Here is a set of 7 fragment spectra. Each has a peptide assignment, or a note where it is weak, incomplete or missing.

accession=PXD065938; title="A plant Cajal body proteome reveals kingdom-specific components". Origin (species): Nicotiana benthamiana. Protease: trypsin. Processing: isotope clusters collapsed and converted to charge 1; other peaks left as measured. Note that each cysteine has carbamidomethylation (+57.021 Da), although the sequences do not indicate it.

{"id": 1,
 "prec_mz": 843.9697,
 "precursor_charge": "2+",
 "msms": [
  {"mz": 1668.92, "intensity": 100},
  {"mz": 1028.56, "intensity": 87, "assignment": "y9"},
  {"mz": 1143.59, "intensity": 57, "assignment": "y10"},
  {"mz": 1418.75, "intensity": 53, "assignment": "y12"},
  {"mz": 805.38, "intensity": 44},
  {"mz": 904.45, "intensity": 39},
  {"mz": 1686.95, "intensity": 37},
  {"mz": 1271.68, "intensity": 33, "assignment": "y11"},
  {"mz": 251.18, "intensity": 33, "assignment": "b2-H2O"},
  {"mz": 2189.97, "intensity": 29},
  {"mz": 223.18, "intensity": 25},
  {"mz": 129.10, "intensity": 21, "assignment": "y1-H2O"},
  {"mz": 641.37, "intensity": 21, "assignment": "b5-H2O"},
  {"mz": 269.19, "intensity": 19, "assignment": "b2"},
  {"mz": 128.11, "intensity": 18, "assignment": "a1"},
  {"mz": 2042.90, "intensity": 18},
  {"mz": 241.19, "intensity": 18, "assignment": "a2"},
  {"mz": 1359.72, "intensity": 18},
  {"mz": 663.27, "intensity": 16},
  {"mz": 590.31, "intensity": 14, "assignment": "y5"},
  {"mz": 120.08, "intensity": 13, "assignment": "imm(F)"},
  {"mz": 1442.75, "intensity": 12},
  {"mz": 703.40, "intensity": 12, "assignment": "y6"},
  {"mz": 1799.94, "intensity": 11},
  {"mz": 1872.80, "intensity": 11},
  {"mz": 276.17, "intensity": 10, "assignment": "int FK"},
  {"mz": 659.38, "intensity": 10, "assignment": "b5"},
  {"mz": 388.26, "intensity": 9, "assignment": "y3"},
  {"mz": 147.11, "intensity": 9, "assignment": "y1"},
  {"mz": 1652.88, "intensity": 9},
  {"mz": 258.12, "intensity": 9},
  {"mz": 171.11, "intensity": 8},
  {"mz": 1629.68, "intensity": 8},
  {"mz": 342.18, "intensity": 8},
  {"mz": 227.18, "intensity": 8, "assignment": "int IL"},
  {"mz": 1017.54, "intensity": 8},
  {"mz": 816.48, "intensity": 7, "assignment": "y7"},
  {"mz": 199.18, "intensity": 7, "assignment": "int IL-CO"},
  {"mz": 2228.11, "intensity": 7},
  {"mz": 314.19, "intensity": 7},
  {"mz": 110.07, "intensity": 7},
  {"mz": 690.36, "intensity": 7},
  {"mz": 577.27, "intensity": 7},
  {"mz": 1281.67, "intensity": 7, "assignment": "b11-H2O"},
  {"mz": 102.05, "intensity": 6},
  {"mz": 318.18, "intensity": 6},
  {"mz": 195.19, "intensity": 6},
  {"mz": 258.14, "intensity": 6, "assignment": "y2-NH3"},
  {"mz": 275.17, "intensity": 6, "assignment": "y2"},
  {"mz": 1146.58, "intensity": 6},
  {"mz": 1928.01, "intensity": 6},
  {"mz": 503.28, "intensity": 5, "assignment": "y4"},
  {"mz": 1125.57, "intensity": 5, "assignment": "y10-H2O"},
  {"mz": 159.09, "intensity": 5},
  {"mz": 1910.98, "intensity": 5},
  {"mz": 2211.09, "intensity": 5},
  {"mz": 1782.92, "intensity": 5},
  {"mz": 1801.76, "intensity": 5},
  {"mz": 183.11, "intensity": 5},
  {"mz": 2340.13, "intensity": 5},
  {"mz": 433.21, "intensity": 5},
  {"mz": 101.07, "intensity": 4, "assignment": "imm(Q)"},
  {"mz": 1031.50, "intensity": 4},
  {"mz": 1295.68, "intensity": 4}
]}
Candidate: (ac)-LLFKDPDILSDLQK
Assignment confidence: 0.85
Other possibilities: nothing close

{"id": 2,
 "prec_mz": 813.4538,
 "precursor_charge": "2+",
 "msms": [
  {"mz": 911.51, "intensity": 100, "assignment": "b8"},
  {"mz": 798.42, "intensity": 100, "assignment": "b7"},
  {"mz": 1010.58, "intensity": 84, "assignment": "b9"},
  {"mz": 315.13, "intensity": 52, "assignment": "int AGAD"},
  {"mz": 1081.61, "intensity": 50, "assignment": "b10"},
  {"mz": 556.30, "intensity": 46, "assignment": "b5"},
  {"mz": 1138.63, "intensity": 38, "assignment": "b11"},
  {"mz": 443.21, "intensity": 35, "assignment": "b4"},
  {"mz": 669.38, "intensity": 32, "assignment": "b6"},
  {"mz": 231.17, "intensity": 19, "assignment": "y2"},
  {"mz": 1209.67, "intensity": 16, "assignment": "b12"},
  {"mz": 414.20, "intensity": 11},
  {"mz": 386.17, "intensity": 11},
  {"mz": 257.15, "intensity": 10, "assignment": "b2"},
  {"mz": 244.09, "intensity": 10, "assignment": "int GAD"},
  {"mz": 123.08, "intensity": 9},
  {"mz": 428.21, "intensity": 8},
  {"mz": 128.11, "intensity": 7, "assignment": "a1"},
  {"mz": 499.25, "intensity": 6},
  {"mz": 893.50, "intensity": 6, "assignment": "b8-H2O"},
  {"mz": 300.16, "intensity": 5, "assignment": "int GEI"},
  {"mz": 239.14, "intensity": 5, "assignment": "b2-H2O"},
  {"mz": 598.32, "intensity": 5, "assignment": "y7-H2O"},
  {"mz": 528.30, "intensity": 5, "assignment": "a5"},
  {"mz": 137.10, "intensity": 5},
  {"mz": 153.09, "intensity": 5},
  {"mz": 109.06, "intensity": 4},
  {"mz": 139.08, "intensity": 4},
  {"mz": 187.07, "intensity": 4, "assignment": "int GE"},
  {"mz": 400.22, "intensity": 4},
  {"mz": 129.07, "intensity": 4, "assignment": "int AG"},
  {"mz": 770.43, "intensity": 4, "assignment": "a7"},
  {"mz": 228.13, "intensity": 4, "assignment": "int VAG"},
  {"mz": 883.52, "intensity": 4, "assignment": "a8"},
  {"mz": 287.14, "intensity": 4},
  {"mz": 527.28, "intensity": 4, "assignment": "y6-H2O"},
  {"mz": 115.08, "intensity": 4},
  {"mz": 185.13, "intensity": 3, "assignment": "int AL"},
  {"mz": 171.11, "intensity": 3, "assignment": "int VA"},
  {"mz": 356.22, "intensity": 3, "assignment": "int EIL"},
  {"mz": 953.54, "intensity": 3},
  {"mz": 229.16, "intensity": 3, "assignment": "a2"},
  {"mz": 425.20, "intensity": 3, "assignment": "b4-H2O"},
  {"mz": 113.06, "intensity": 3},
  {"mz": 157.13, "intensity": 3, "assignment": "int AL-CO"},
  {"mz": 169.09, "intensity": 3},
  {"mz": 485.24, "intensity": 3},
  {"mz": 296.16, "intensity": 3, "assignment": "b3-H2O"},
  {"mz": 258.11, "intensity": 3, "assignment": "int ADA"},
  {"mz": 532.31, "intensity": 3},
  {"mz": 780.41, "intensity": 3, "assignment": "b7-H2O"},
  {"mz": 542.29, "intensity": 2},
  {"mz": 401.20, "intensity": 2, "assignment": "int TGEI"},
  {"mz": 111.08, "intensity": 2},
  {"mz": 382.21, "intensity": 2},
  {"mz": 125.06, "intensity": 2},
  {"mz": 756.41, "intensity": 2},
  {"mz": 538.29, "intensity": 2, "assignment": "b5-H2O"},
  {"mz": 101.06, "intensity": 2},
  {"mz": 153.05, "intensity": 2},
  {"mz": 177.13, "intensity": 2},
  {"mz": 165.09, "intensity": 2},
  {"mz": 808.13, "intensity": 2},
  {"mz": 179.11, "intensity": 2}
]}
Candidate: (ac)-ITGEILEIVAGADALV
Assignment confidence: 0.85
Other possibilities: nothing close

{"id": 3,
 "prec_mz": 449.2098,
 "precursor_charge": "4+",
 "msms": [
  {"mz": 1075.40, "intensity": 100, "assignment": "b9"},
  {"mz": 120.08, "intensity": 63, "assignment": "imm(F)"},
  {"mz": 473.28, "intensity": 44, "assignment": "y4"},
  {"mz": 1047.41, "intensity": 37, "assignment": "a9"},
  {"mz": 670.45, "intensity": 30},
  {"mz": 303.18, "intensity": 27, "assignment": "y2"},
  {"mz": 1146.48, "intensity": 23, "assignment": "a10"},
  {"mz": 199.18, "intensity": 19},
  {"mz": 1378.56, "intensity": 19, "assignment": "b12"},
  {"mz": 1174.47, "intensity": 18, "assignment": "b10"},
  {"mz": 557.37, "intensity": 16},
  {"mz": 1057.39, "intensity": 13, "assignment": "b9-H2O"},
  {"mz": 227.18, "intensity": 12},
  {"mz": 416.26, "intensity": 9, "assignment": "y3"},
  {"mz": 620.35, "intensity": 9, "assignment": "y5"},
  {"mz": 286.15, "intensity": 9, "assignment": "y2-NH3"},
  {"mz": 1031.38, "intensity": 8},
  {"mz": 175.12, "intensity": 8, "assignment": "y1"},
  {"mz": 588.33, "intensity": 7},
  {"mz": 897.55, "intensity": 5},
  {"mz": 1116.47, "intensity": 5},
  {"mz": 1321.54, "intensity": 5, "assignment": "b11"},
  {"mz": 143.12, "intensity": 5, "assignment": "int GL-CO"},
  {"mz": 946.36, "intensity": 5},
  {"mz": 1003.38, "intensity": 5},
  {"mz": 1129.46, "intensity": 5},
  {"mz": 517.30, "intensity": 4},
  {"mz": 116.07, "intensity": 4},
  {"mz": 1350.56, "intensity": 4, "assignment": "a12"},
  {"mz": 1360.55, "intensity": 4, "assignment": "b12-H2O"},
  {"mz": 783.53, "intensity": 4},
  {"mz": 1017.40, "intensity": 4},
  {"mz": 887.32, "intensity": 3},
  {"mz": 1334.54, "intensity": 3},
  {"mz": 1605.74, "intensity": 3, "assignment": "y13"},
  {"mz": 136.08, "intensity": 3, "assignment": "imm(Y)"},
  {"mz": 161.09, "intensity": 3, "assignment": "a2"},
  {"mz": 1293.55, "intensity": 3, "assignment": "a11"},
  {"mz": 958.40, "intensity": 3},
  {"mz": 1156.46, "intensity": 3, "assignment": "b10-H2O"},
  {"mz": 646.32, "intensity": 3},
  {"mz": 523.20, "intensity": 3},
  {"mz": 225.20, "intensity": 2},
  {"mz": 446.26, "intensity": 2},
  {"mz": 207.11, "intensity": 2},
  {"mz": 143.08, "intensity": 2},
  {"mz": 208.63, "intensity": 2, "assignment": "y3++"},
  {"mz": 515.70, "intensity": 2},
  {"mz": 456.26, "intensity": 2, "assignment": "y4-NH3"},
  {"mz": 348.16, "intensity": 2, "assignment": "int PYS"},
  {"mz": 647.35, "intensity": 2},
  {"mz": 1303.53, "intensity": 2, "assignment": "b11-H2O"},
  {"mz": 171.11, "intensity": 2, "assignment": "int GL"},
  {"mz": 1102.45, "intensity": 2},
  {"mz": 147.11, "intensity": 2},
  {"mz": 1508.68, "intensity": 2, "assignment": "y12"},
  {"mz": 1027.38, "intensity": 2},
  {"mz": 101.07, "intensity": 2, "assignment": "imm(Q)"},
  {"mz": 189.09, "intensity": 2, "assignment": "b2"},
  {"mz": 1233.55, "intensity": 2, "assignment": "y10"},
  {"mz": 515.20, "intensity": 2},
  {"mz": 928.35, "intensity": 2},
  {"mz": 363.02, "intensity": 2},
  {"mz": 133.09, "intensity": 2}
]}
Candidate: STPFQPYSEVFGLQR with a calcium ion in place of two protons (+37.947 Da); the site is not settled
Assignment confidence: 0.90
Other possibilities: nothing close

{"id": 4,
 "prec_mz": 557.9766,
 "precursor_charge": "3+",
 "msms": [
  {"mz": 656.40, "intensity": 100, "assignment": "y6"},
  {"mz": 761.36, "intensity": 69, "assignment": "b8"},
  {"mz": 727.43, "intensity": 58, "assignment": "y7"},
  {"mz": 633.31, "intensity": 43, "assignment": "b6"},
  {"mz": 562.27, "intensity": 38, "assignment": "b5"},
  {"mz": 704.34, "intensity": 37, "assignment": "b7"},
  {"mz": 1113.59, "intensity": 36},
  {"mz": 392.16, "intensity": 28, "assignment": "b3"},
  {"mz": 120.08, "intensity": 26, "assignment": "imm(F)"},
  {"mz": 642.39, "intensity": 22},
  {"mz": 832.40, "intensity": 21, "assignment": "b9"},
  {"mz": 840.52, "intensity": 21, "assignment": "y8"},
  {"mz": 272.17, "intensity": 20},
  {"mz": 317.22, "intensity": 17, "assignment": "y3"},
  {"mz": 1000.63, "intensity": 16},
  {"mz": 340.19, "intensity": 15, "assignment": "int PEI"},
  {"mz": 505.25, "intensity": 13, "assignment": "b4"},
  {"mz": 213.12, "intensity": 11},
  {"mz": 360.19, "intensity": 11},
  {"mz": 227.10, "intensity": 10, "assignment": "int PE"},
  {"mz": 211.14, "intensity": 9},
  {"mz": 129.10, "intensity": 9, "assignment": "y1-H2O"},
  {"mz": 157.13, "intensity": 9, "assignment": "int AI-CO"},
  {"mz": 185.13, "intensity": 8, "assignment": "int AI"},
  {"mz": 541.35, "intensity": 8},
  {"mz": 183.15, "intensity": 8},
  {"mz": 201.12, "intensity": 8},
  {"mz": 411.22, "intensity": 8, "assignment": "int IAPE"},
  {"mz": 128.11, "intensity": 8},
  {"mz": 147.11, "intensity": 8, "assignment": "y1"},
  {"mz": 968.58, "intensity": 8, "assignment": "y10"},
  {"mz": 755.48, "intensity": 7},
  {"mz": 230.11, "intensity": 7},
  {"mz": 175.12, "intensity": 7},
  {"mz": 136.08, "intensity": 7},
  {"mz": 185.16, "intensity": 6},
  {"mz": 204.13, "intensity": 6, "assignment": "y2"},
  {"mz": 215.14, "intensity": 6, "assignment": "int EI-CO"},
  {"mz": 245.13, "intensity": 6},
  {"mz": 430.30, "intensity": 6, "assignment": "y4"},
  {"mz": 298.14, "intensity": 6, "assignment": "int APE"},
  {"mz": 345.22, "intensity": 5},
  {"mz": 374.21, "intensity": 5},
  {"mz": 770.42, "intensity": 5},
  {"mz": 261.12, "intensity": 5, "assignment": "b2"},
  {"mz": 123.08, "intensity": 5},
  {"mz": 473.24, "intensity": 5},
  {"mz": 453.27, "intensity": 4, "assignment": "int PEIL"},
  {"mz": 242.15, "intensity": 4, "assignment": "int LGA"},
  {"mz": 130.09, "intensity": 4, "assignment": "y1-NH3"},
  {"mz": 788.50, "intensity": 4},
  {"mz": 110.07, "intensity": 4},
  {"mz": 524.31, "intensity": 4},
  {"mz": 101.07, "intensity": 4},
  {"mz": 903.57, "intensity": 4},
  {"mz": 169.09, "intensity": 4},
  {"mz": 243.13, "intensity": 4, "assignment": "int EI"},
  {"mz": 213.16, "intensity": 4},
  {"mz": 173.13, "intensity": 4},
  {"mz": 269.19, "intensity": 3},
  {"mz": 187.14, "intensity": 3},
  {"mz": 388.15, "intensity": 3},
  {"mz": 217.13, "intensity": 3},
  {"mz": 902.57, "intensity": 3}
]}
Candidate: (ac)-FAMLGAAGAIAPEILGK
Assignment confidence: 0.90
Other possibilities: nothing close

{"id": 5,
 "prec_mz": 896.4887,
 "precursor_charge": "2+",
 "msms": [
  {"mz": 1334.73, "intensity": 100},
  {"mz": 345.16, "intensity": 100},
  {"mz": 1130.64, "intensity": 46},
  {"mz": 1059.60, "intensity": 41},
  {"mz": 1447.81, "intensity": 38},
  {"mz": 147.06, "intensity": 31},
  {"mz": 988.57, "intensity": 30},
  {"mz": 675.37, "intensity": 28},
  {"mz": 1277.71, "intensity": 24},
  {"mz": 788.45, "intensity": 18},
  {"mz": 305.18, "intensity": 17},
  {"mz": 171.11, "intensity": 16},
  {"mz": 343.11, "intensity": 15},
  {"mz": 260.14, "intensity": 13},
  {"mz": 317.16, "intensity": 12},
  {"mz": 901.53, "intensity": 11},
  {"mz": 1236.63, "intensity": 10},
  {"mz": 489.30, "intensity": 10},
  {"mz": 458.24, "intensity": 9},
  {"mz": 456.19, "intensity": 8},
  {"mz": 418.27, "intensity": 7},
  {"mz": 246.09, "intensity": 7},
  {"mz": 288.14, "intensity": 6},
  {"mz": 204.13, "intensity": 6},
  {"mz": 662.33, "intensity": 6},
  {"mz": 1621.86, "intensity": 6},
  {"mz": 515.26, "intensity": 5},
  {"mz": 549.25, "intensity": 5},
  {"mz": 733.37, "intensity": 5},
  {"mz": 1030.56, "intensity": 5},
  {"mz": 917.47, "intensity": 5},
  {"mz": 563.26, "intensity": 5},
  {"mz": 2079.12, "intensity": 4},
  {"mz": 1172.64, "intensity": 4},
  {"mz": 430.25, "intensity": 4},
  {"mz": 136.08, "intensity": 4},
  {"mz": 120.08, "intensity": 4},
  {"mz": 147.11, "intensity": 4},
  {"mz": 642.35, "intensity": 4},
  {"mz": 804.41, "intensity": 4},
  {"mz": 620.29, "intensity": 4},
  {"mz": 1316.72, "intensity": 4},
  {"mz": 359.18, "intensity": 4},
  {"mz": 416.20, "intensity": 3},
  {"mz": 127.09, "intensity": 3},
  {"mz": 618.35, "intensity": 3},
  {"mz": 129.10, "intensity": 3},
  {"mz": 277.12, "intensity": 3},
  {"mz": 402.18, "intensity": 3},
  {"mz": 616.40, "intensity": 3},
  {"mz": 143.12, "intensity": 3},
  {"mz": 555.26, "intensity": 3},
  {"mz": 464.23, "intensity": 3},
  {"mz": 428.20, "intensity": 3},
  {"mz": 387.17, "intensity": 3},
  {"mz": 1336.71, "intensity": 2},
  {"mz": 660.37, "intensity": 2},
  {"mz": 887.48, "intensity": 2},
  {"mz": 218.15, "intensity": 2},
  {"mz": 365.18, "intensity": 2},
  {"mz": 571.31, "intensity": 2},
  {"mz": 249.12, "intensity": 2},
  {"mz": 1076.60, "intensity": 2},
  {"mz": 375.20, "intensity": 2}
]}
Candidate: unknown

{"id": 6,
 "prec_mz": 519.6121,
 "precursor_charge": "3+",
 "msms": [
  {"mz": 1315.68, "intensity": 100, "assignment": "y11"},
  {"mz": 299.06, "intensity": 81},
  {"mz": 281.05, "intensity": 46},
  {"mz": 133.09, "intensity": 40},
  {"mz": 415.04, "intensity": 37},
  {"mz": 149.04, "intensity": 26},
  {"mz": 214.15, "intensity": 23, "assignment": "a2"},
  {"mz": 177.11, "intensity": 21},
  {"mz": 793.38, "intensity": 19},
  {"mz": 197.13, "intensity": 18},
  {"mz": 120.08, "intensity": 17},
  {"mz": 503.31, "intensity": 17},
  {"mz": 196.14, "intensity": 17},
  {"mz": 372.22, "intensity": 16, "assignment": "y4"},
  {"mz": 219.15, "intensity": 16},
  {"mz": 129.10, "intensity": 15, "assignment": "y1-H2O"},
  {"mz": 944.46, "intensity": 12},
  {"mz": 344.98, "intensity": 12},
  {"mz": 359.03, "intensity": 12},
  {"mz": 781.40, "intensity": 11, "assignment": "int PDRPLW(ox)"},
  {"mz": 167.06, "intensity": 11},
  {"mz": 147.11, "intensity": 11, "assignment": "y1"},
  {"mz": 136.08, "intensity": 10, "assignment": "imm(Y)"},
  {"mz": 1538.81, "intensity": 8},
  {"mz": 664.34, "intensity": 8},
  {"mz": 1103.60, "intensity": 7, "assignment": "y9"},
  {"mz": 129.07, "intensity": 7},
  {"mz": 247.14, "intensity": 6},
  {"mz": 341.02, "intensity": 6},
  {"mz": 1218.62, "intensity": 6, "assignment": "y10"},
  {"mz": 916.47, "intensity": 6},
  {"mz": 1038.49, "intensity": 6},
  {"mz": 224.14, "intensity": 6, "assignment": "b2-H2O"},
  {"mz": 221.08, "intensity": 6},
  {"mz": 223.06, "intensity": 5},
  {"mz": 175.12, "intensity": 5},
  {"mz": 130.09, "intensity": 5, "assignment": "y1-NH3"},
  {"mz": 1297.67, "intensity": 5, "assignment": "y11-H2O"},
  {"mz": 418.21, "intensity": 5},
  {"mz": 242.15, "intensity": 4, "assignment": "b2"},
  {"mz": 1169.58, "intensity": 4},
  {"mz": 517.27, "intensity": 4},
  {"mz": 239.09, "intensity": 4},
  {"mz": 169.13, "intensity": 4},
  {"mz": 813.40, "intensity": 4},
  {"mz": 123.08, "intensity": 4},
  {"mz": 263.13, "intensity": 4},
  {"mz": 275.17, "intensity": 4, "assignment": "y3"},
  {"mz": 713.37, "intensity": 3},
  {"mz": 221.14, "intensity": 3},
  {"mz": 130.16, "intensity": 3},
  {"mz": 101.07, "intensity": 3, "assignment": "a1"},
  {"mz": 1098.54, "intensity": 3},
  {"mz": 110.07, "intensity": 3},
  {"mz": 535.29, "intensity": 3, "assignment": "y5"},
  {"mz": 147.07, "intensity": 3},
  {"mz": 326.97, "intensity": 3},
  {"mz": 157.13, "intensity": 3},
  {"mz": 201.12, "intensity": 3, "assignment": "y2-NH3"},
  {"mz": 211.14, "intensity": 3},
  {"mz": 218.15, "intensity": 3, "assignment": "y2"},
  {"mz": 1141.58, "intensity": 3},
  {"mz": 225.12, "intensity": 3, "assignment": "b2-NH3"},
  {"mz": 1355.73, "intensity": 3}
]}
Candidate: QIPDRPLW(ox)YPGAK
Assignment confidence: 0.60
Other possibilities: QIPDRP(ox)LWYPGAK, probability 0.10
The doubt is over which residue is modified.

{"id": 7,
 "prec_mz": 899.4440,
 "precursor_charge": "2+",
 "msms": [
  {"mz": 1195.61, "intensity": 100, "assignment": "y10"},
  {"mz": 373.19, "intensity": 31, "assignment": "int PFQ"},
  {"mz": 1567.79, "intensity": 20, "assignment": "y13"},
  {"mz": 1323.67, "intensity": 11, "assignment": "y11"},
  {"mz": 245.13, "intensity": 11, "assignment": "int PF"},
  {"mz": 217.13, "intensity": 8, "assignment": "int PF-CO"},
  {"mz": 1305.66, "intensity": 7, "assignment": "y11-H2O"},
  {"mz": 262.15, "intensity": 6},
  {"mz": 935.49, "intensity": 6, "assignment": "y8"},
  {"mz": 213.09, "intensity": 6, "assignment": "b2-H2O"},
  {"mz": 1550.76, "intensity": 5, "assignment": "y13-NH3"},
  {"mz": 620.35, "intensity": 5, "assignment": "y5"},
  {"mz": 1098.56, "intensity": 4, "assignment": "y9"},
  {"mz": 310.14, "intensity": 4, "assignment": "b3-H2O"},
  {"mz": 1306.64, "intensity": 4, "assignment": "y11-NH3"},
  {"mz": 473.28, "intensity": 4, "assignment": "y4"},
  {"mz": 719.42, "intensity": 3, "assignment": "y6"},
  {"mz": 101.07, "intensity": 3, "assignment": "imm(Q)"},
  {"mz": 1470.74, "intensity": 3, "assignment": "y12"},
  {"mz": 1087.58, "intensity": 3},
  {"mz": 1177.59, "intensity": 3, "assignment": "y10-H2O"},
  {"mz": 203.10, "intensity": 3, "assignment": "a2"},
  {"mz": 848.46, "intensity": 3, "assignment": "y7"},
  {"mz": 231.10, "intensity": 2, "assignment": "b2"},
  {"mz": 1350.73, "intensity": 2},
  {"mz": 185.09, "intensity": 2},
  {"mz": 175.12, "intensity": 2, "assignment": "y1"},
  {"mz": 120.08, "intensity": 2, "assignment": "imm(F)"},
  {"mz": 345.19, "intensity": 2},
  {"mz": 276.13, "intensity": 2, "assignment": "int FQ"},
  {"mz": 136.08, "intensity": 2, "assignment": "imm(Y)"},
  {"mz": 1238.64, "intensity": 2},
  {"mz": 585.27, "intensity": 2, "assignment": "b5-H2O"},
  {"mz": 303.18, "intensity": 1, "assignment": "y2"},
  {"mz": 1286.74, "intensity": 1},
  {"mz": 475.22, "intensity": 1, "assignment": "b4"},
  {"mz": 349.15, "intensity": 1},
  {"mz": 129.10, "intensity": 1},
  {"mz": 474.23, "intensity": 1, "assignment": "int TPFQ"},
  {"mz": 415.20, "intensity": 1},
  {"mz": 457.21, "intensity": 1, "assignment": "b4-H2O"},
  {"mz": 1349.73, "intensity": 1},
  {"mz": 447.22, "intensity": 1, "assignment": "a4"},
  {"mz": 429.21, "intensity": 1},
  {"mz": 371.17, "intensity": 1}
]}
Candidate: (ac)-STPFQPYSEVFGLQR
Assignment confidence: 0.85
Other possibilities: nothing close